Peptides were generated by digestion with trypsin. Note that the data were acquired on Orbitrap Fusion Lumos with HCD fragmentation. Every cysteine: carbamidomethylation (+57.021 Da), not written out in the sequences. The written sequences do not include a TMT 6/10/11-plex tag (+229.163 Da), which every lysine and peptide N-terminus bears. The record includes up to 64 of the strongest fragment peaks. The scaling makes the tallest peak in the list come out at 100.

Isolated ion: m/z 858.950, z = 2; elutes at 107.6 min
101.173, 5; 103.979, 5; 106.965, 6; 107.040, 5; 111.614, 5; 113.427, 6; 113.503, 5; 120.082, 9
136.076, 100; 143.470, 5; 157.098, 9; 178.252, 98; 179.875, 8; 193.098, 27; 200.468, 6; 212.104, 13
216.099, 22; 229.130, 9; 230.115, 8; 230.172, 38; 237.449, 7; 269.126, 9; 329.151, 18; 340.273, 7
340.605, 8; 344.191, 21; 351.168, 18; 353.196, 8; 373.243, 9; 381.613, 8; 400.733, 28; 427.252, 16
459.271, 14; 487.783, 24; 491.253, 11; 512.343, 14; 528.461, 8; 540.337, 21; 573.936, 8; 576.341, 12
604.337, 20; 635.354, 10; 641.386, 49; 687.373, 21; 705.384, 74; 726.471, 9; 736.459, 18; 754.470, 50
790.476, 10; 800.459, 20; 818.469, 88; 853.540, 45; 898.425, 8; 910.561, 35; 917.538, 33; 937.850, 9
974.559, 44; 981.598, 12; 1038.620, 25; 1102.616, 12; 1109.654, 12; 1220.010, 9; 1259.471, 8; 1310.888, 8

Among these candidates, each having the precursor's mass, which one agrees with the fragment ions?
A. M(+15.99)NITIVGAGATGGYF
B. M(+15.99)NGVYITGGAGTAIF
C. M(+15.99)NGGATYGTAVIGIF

M(+15.99)NITIVGAGATGGYF, labeled A. Matched b and y ions: 8 for A, 1 for B and 1 for C.

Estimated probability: 99%
Labelled peaks: [(329.15, "y2"), (491.25, "b2"), (604.34, "b3"), (705.38, "b4"), (818.47, "b5"), (917.54, "b6"), (974.56, "b7"), (1102.62, "b9"), (427.25, "b2-CH4SO"), (540.34, "b3-CH4SO"), (641.39, "b4-CH4SO"), (687.37, "b4-H2O"), (754.47, "b5-CH4SO"), (800.46, "b5-H2O"), (853.54, "b6-CH4SO"), (910.56, "b7-CH4SO"), (981.60, "b8-CH4SO"), (1038.62, "b9-CH4SO"), (1109.65, "b10-CH4SO"), (576.34, "a3"), (790.48, "a5"), (212.10, "internal GAT-H2O"), (216.10, "internal TGG"), (230.12, "internal GAT"), (120.08, "imm. F"), (136.08, "imm. Y"), (230.17, "cleaved tag")]